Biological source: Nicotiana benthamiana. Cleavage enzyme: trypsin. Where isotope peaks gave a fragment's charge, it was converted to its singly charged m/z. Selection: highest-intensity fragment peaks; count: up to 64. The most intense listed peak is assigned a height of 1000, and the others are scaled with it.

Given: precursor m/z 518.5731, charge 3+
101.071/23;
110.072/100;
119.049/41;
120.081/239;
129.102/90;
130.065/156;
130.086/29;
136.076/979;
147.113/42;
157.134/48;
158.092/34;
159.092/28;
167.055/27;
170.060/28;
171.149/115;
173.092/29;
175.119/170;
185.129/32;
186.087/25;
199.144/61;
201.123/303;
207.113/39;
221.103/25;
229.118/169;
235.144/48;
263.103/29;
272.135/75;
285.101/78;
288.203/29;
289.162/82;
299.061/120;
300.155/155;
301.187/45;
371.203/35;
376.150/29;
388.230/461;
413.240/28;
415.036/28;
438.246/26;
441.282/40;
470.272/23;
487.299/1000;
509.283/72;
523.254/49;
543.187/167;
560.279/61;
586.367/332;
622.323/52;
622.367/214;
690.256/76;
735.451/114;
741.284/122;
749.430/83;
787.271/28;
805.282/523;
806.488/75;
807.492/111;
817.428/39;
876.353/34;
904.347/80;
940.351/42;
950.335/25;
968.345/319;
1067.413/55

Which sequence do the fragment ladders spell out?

The precursor appears at m/z 518.5731 with charge 3+; its neutral mass is 1552.697 Da.

Take water plus a proton (19.018) as the start and read the y series from the C-terminus:
y1 175.119: +156.101 = R
y2 289.162: +114.043 = N
y3 388.230: +99.068 = V
y4 487.299: +99.069 = V
y5 586.367: +99.068 = V
y6 749.430: +163.063 = Y
Spacing between the final y ion and MH+: 804.27 = a stretch of undetermined residues

Reading the b ions from the N-terminus, with a proton (1.007) as the start:
b2 285.101: +284.094 = a mass that would fit H + M(+15.99)
b4 543.187: +258.086 = maybe E + E
b5 690.256: +147.069 = F
b6 805.282: +115.026 = D
b7 968.345: +163.063 = Y
b8 1067.413: +99.068 = V

These steps get as far as <gap 284.094><gap 258.086>FDYVVVNR, leaving the gaps open.

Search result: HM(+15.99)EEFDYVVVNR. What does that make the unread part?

HM(+15.99) accounts for the 284.094 gap (calc. 284.094).
EE accounts for the 258.086 gap (calc. 258.085).
The peptide's calculated mass is 1552.698 Da.

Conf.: almost certain, 99%
Ions assigned: 110.072 (H immonium) | 120.081 (F immonium) | 136.076 (Y immonium) | 158.092 (y1-NH3) | 171.149 (int. VV-CO) | 175.119 (y1) | 199.144 (int. VV) | 221.103 (b2-CH4SO) | 263.103 (int. FD) | 272.135 (y2-NH3) | 285.101 (b2) | 289.162 (y2) | 371.203 (y3-NH3) | 388.230 (y3) | 470.272 (y4-NH3) | 487.299 (y4) | 543.187 (b4) | 586.367 (y5) | 690.256 (b5) | 741.284 (b6-CH4SO) | 749.430 (y6) | 787.271 (b6-H2O) | 805.282 (b6) | 904.347 (b7-CH4SO) | 940.351 (a7) | 950.335 (b7-H2O) | 968.345 (b7) | 1067.413 (b8)